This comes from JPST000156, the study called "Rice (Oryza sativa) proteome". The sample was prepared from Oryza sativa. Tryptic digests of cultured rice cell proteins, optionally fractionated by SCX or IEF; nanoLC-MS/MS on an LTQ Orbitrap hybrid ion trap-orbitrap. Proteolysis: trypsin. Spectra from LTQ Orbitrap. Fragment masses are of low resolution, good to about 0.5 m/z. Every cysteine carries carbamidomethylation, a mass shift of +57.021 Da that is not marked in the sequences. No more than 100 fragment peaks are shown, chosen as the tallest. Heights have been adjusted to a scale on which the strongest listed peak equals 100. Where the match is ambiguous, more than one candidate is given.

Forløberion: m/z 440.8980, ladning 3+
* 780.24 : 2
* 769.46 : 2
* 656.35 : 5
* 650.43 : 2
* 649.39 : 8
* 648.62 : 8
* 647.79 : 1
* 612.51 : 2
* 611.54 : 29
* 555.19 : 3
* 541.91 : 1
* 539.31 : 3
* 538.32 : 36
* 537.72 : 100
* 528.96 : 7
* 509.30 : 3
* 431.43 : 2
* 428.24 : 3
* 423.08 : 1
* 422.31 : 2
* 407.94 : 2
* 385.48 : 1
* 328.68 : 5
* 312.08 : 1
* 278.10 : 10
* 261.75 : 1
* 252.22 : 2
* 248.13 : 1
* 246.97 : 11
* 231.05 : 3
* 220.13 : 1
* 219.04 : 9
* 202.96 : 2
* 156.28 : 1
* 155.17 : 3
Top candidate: VFGFTITGGEHR - confident, 99%
Mods: none
Molecular formula: C60H89N17O17
Error: +7.5 ppm
Share of listed intensity explained: 67%
From protein: Abscisic acid receptor PYL10 (PYL10, Q7XBY6)
Location: 123-134
Precursor neutral mass: 1319.672 Da
Peaks accounted for:
mz,ion
537.72,y10²⁺
611.54,y11²⁺
246.97,b2
278.10,y5²⁺
219.04,a2
528.96,y10-H2O²⁺
328.68,y6²⁺
656.35,y6
555.19,y5
509.30,y9²⁺